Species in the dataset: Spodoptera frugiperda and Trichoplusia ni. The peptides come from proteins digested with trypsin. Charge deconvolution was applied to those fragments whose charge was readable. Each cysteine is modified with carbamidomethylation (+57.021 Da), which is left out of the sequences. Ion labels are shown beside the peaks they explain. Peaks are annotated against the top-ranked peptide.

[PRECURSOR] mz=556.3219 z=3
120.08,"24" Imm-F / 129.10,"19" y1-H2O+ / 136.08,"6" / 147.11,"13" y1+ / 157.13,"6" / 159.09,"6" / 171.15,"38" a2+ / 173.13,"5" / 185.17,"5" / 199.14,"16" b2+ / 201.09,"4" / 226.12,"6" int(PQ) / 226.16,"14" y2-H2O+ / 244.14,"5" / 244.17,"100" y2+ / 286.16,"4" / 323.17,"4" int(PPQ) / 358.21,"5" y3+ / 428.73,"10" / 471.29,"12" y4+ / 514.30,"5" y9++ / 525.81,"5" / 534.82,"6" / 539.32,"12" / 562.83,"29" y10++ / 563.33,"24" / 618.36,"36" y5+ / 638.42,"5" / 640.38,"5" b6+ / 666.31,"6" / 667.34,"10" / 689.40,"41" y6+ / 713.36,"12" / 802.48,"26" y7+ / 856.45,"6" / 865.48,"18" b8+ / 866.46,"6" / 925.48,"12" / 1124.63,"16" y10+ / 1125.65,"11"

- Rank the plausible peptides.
  VVDKTPPQLAFLNPK
Est. probability: 0.99
Runners-up: none in contention

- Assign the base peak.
  Identity of m/z 244.17: y2+ - the last 2 residues (PK), charge 1+.

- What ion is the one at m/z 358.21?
  m/z: 358.21 | Ion: y3+ | Description: the last 3 residues (NPK), charge 1+

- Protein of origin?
  Uncharacterized protein LOC113493393 (LOC113493393, A0A7E5VFT7, Trichoplusia ni), residues 41 to 55.

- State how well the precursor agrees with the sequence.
  Since the calculated m/z is 556.3224, the error works out to -0.9 ppm.